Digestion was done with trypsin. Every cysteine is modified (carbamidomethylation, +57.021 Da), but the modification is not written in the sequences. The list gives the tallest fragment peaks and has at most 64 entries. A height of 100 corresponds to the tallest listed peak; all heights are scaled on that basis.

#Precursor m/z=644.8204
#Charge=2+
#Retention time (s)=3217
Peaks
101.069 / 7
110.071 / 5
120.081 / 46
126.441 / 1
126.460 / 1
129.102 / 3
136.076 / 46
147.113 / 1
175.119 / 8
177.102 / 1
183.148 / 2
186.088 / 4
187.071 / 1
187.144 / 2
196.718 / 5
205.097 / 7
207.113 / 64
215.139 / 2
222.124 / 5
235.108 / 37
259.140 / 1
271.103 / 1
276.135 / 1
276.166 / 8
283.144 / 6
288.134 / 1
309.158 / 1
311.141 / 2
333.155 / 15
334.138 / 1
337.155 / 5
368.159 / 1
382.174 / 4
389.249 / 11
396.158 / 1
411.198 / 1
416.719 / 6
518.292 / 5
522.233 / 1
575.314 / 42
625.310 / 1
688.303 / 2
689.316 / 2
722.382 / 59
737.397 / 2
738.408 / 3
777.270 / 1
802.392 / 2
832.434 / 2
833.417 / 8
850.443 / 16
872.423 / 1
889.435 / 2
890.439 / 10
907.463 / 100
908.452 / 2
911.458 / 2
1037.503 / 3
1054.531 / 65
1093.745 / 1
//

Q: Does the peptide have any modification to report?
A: Nope.

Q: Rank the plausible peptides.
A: AYFGQFGEITR
Confidence in the match: high, 99%
Other candidates: none

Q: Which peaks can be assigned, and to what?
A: imm. F 120.081 | imm. Y 136.076 | y1 175.119 | internal FG-CO 177.102 | internal GQ 186.088 | internal GE 187.071 | internal IT-CO 187.144 | internal FG 205.097 | a2 207.113 | internal IT 215.139 | b2 235.108 | y2-NH3 259.140 | internal QF 276.135 | y2 276.166 | internal YF-CO 283.144 | internal YF 311.141 | internal FGQ 333.155 | internal FGE 334.138 | internal YFG 368.159 | b3 382.174 | y3 389.249 | y7-H2O++ 416.719 | y4 518.292 | y5 575.314 | y6 722.382 | y7-H2O 832.434 | y7-NH3 833.417 | y7 850.443 | y8-NH3 890.439 | y8 907.463 | y9-NH3 1037.503 | y9 1054.531

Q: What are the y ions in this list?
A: y1, y2, y3, y4, y5, y6, y7, y8 and y9.